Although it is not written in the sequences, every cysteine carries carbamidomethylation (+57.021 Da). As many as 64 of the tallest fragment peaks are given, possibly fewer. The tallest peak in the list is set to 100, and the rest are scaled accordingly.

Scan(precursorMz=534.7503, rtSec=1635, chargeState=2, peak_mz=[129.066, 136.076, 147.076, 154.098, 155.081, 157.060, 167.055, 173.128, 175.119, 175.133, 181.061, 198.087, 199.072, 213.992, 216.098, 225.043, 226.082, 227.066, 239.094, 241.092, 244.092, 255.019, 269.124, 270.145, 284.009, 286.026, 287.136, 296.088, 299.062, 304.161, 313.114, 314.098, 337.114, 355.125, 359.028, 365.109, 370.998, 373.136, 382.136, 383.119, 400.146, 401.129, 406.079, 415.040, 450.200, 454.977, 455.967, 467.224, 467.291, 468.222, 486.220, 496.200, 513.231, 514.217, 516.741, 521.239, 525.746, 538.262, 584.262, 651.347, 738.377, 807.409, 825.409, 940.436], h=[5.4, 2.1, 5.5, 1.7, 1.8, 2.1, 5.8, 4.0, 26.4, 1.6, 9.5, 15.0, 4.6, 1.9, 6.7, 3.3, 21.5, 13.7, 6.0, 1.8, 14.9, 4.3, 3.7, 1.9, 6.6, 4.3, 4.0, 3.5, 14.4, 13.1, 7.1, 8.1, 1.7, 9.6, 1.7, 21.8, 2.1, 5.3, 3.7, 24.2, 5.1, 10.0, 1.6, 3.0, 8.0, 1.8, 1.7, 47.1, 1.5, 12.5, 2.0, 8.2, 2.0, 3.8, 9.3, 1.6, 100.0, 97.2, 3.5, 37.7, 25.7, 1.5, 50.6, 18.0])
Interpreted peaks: y1 = 175.12, y2 = 304.16, y3 = 467.22, y4 = 538.26, y5 = 651.35, y6 = 738.38, y7 = 825.41, y8 = 940.44, b2 = 244.09, y2-NH3 = 287.14, y3-NH3 = 450.20, y4-NH3 = 521.24, b2-H2O = 226.08, b2-NH3 = 227.07, b3-H2O = 313.11, b3-NH3 = 314.10, b4-H2O = 400.15, b4-NH3 = 401.13, b5-H2O = 513.23, b5-NH3 = 514.22, b6-H2O = 584.26, a2 = 216.10, p-H2O 2+ = 525.75, immonium Y = 136.08
First choice: QDSSLAYER
Posterior probability: 0.99
Elemental formula: C44H69N13O18; Calculated mass: 1067.4884 Da; Mass error: -2.2 ppm; Share of listed intensity explained: 70%; Residues whose order the peaks leave open: none

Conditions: Biological source: Homo sapiens. Peptides were fragmented with HCD.